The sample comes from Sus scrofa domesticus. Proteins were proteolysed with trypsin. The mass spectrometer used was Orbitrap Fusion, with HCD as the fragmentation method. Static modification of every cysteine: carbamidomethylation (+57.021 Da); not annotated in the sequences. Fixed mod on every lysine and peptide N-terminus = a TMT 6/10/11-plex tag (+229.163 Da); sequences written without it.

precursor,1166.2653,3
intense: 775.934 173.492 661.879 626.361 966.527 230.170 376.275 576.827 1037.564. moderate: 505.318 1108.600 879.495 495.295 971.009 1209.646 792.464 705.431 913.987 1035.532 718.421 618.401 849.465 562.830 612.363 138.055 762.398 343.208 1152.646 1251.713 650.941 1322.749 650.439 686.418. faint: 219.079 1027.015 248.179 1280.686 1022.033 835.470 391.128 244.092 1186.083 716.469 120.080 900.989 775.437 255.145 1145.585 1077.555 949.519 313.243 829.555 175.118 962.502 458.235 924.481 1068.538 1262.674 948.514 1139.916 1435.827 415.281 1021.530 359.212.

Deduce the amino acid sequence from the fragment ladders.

The precursor's neutral mass is 3495.774 Da, given m/z 1166.2653 and charge 3+.

From a start of water plus a proton (19.018), the y ions read from the C-terminal end:
y1 376.275: +357.257 = K(+229.16)
y2 505.318: +129.043 = E
y3 618.401: +113.083 = L/I
y4 705.431: +87.030 = S
y5 792.464: +87.033 = S
y6 879.495: +87.031 = S
y7 966.527: +87.032 = S
y8 1037.564: +71.037 = A
y9 1108.600: +71.036 = A
y10 1209.646: +101.046 = T
y11 1280.686: +71.040 = A
Whole peptide (MH+) minus the last y ion: 2216.10 = a gap, left open

Starting from a proton (1.007), the b series reads from the N-terminus:
b1 359.212: +358.205 = E with the terminal +229.16
b2 716.469: +357.257 = K(+229.16)
b3 829.555: +113.086 = L/I
b5 1152.646: +323.091 = possibly C(+57.02) + Y
b6 1251.713: +99.067 = V
b7 1322.749: +71.036 = A
b8 1435.827: +113.078 = L/I

Given the precursor mass, the b ion at 1435.827 and the y ion at 1280.686 break bonds that are 781.28 apart: a gap, left open

Sequence with mass gaps: EKL<323.091>VAL<781.28>ATAASSSSLEK. L = Leu or Ile.

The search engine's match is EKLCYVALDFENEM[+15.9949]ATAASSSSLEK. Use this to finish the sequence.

323.091 = C[+57.0215]Y (calculated 323.094)
781.28 = DFENEM[+15.9949] (calculated 781.259)
Calculated mass 3495.772 Da; observed 3495.774 Da.

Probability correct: 99%
Peaks accounted for: [(120.080, "immonium F"), (219.079, "internal M[+15.9949]A"), (230.170, "whole tag"), (244.092, "internal EN"), (359.212, "b1"), (376.275, "y1"), (391.128, "internal NEM[+15.9949]"), (415.281, "b3++"), (495.295, "b4++"), (505.318, "y2"), (576.827, "b5++"), (618.401, "y3"), (626.361, "b6++"), (661.879, "b7++"), (705.431, "y4"), (716.469, "b2"), (718.421, "b8++"), (775.437, "y5-NH3"), (775.934, "b9++"), (792.464, "y5"), (829.555, "b3"), (849.465, "b10++"), (879.495, "y6"), (913.987, "b11++"), (948.514, "y7-H2O"), (962.502, "b12-NH3++"), (966.527, "y7"), (971.009, "b12++"), (1027.015, "b13-NH3++"), (1035.532, "b13++"), (1037.564, "y8"), (1108.600, "y9"), (1152.646, "b5"), (1186.083, "b16-H2O++"), (1209.646, "y10"), (1251.713, "b6"), (1262.674, "y11-H2O"), (1280.686, "y11"), (1322.749, "b7"), (1435.827, "b8")]